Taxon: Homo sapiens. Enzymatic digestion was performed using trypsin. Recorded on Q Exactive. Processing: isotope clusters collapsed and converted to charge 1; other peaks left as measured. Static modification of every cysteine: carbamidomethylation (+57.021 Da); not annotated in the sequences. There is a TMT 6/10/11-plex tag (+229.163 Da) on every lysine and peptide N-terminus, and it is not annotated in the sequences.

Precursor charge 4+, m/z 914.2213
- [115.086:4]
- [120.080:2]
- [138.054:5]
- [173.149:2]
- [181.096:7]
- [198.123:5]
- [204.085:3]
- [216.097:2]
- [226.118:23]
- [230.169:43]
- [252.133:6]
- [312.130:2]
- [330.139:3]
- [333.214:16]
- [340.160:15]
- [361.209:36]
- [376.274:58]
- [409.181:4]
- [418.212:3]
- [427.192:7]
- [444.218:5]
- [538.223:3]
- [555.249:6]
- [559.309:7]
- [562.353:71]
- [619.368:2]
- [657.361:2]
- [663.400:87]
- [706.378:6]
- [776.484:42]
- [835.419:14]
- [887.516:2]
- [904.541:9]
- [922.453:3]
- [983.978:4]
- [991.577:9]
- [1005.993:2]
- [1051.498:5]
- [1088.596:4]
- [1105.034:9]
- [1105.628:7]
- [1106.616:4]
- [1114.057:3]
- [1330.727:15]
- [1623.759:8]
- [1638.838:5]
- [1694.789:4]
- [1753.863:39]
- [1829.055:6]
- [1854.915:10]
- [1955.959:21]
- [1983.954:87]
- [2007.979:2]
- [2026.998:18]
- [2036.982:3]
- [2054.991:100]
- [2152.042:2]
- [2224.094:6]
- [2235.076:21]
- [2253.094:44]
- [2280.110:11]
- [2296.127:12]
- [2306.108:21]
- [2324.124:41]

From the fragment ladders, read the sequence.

The precursor's neutral mass is 3652.856 Da, given m/z 914.2213 and charge 4+.

Here is the y series, read from the C-terminus and starting from water plus a proton (19.018):
y1 376.274: +357.256 = K(+229.16)
y2 562.353: +186.079 = W
y3 663.400: +101.047 = T
y4 776.484: +113.084 = L/I
y5 904.541: +128.057 = Q
y6 991.577: +87.036 = S
y? 1330.727: +339.150 = residues not identified by this step
From the last y ion up to MH+: 2323.14 = residues not identified by this step

b ions read from the N-terminal end; the starting point is a proton (1.007):
b1 361.209: +360.202 = M with the terminal +229.16
b3 559.309: +198.100 = possibly P + T
b4 706.378: +147.069 = F
b5 835.419: +129.041 = E
b6 922.453: +87.034 = S
b7 1051.498: +129.045 = E
b? 1638.838: +587.340 = residues not identified by this step
b? 1753.863: +115.025 = D
b? 1854.915: +101.052 = T
b? 1983.954: +129.039 = E
b? 2054.991: +71.037 = A
b? 2152.042: +97.051 = P
b? 2253.094: +101.052 = T
b? 2324.124: +71.030 = A

These steps get as far as M[198.100 Da]FESE[587.340 Da]DTEAPTA[339.150 Da]SQLTWK, leaving the gaps open. Any L could be I.

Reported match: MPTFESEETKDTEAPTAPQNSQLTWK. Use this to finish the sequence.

PT accounts for the 198.100 gap (calc. 198.100).
ETK[TMT6plex] accounts for the 587.340 gap (calc. 587.348).
PQN accounts for the 339.150 gap (calc. 339.154).
Peptide mass: 3652.854 Da (calculated).

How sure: 99%
Interpreted peaks: 2054.991 b14, 663.400 y3, 1983.954 b13, 562.353 y2, 376.274 y1, 2253.094 b16, 230.169 intact tag, 776.484 y4, 2324.124 b17, 1753.863 b11, 361.209 b1, 226.118 internal PQ, 1955.959 a13, 2235.076 b16-H2O, 2306.108 b17-H2O, 2026.998 a14, 333.214 a1, 340.160 internal PQN, 1330.727 y9, 835.419 b5, 2296.127 a17, 1854.915 b12, 904.541 y5, 991.577 y6, 559.309 b3, 427.192 internal PQNS, 555.249 internal PQNSQ, 706.378 b4, 1638.838 b10, 198.123 internal PQ-CO, 1051.498 b7, 1088.596 y7-NH3, 922.453 b6, 330.139 internal QNS, 2036.982 b14-H2O, 2152.042 b15, 216.097 internal SQ, 312.130 internal QNS-H2O, 120.080 immonium F, 887.516 y5-NH3